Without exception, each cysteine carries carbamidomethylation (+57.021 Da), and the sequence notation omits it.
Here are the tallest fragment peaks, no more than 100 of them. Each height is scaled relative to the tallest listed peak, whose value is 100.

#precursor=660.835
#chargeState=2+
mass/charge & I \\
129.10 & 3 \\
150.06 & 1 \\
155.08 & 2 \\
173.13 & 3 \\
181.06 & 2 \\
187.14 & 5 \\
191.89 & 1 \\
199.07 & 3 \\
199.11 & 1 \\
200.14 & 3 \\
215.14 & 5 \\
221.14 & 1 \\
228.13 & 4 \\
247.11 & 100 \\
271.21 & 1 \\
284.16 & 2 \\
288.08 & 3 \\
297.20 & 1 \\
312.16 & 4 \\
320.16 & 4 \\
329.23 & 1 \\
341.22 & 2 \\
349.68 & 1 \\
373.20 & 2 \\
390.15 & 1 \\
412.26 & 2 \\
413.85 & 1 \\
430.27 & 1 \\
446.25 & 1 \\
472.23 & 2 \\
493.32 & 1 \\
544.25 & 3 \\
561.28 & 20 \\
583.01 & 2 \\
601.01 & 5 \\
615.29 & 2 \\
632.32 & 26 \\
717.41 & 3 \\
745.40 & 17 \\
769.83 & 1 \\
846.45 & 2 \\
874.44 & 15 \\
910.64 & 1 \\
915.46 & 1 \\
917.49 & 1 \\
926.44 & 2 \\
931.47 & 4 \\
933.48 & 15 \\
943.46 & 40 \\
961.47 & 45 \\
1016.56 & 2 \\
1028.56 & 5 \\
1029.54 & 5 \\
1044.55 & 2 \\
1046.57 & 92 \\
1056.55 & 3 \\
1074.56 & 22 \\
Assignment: RAFADALESIPM
How sure: 99%
PTMs: none | Chemical formula: C58H93N15O18S | Matched intensity: 82% | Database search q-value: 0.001 | Residues the ladder does not order: R1-A4
Assigned peaks:
ion	m/z
y1	150.06
y2	247.11
b4	446.25
b5	561.28
b6	632.32
b7	745.40
b7++	373.20
b8	874.44
b9	961.47
b10	1074.56
b5-NH3	544.25
b6-NH3	615.29
b9-H2O	943.46
b9-H2O++	472.23
b10-H2O	1056.55
a7	717.41
a8	846.45
a9	933.48
a10	1046.57

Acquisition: In terms of species, the sample is from Caenorhabditis elegans. Sample conditions: strain: syp-4::ha(ie29); gfp::cosa-1(meIs8); genotype: HA-tagged SYP-4, GFP-tagged COSA-1; material: meiotic nuclei from germline; time: young adult (48 hours after L1); medium: peptone-enriched nematode growth medium with E. coli OP50; treatment: bait: anti-HA antibody (SYP-4::HA); extract: anti-HA immunoprecipitation, in-gel digestion. Cleaved with chymotrypsin.